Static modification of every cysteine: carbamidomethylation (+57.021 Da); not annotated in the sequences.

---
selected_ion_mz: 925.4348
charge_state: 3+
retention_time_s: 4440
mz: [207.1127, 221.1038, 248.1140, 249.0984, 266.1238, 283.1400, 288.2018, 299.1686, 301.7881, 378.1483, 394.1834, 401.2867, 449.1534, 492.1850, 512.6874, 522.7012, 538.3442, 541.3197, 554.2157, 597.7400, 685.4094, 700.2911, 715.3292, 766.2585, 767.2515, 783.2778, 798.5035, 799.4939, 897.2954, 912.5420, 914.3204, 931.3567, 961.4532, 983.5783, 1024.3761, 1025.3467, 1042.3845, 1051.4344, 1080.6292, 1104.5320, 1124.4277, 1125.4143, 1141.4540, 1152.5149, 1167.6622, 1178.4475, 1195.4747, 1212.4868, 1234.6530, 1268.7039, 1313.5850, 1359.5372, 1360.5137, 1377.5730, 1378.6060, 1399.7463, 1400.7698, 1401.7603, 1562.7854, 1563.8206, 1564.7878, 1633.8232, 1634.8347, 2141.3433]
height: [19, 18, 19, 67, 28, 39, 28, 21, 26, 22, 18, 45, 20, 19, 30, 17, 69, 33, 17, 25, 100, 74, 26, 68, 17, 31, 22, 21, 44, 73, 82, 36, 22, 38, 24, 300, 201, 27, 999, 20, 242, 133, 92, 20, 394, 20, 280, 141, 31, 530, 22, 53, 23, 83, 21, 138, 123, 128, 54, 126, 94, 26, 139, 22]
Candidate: QHQDCNMQVAYMTSPANLFHILR
Estimated probability: 0.99
PTMs: only the fixed ones; Formula: C119H184N36O35S3; Calculated mass: 2773.2887 Da; Share of listed intensity explained: 75%; Bond coverage: 18 of 22; Protein: Transketolase-like pyrimidine-binding domain-containing protein (SMACR_04160, A0A8S8ZP83); Residues: 253-275
Annotated peaks: 248.1140 -> b2-18; 249.0984 -> b2-17; 266.1238 -> b2; 283.1400 -> internal PAN; 288.2018 -> y2; 299.1686 -> internal QVA; 394.1834 -> b3; 401.2867 -> y3; 449.1534 -> b7-17^2; 492.1850 -> b4-17; 512.6874 -> b8-18^2; 538.3442 -> y4; 597.7400 -> b10-18^2; 685.4094 -> y5; 766.2585 -> b6-17; 783.2778 -> b6; 798.5035 -> y6; 897.2954 -> b7-17; 912.5420 -> y7; 914.3204 -> b7; 983.5783 -> y8; 1024.3761 -> b8-18; 1025.3467 -> b8-17; 1042.3845 -> b8; 1080.6292 -> y9; 1124.4277 -> b9-17; 1141.4540 -> b9; 1167.6622 -> y10; 1195.4747 -> b10-17; 1212.4868 -> b10; 1268.7039 -> y11; 1399.7463 -> y12; 1562.7854 -> y13; 1633.8232 -> y14

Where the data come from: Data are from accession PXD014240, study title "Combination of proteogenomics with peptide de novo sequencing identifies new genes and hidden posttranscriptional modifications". The sample analysed here came from Sordaria macrospora. The sample: strain: R19027 (wild type); genotype: wild type; genome: PRJNA391581; material: mycelium; time: 7 days; medium: BMM liquid medium; method: trypsin digestion, pH 8. The sample was digested using trypsin.